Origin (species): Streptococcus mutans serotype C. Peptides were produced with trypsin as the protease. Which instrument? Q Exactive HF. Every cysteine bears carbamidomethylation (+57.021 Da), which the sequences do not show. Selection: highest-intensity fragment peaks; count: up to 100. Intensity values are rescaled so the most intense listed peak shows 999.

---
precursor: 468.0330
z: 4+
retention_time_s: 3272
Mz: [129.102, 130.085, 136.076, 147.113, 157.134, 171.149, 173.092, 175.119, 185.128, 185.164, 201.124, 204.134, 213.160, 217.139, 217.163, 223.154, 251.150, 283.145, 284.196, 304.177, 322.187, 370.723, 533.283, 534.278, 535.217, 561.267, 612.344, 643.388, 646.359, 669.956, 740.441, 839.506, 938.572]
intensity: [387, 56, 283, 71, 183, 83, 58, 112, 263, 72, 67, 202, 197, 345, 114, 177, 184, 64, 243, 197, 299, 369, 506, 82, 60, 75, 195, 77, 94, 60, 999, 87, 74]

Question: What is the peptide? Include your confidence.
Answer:
- HIAPNLTAIVVPGSRPVK: 99%

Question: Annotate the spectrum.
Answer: 129.102 y(1)-H2O; 130.085 y(1)-NH3; 147.113 y(1); 157.134 int IA-CO; 173.092 int TA; 185.128 int IA; 185.164 int IV-CO; 213.160 int IV; 223.154 a(2); 251.150 b(2); 284.196 int AIV; 304.177 b(3)-H2O; 322.187 b(3); 370.723 y(7)++; 533.283 b(5); 643.388 y(6); 740.441 y(7); 839.506 y(8); 938.572 y(9)

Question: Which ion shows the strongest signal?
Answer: The ion y(7) gives the peak at m/z 740.441; it corresponds to the last 7 residues (PGSRPVK), charge 1+.

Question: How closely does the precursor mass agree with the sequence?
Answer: The expected m/z is 468.0322, making the error +1.8 ppm.

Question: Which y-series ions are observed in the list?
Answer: y1, y6, y7, y8 and y9.

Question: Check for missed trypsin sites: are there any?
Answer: The peptide contains none.